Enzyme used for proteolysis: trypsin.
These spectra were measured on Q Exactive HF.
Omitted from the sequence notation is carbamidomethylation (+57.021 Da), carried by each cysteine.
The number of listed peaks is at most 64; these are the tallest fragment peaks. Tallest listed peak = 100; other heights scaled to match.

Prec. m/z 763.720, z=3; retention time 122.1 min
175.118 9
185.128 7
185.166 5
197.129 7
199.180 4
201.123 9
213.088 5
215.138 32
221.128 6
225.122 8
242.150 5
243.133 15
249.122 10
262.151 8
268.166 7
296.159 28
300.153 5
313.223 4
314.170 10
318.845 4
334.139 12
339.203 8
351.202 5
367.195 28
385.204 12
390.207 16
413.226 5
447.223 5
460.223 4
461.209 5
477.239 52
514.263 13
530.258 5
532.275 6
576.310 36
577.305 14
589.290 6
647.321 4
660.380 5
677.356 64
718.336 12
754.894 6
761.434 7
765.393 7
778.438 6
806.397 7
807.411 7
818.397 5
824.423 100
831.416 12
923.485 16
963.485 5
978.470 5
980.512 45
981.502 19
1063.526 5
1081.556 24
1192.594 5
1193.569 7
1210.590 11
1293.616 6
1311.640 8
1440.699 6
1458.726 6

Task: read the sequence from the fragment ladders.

The neutral mass is 2288.138 Da for the 3+ precursor at m/z 763.720.

y series from the C-terminal end, starting value H2O + H+ (19.018):
y1 175.118: +156.100 = R
y2 262.151: +87.033 = S
y3 390.207: +128.056 = Q
y4 477.239: +87.032 = S
y5 576.310: +99.071 = V
y6 677.356: +101.046 = T
y7 824.423: +147.067 = F
y8 923.485: +99.062 = V
y9 980.512: +57.027 = G
y10 1081.556: +101.044 = T
y11 1210.590: +129.034 = E
y12 1311.640: +101.050 = T
y13 1458.726: +147.086 = F
From the final y ion to the full peptide (MH+): 830.42 = a stretch of undetermined residues

b ions: N-terminus first, starting mass one proton (1.007):
b2 243.133: +242.126 = a gap that fits E + L/I, or K + N (order open)
b3 314.170: +71.037 = A
b4 385.204: +71.034 = A
b5 532.275: +147.071 = F
b(n) 718.336: +186.061 = a gap that fits W, or A + D, or E + G (order open)
b(n) 831.416: +113.080 = L/I

Partial sequence: <gap 242.126>AAF<gap 186.061>LFTETGVFTVSQSR. L stands for leucine or isoleucine, which have the same mass.

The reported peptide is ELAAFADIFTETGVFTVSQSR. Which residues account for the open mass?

242.126: EL, 242.127 by calculation
186.061: AD, 186.064 by calculation
The peptide's calculated mass is 2288.132 Da.

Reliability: 99%
Fragment assignments: [(175.118, "y1"), (262.151, "y2"), (390.207, "y3"), (477.239, "y4"), (576.310, "y5"), (677.356, "y6"), (824.423, "y7"), (923.485, "y8"), (980.512, "y9"), (1081.556, "y10"), (1210.590, "y11"), (1311.640, "y12"), (1458.726, "y13"), (243.133, "b2"), (314.170, "b3"), (385.204, "b4"), (532.275, "b5"), (718.336, "b7"), (831.416, "b8"), (963.485, "y9-NH3"), (1192.594, "y11-H2O"), (1193.569, "y11-NH3"), (647.321, "y12-H2O++"), (1440.699, "y13-H2O"), (225.122, "b2-H2O"), (296.159, "b3-H2O"), (367.195, "b4-H2O"), (514.263, "b5-H2O"), (215.138, "a2"), (185.128, "internal LA"), (201.123, "internal TV"), (221.128, "internal FT-CO"), (249.122, "internal FT"), (300.153, "internal ADI"), (334.139, "internal FAD"), (447.223, "internal FADI")]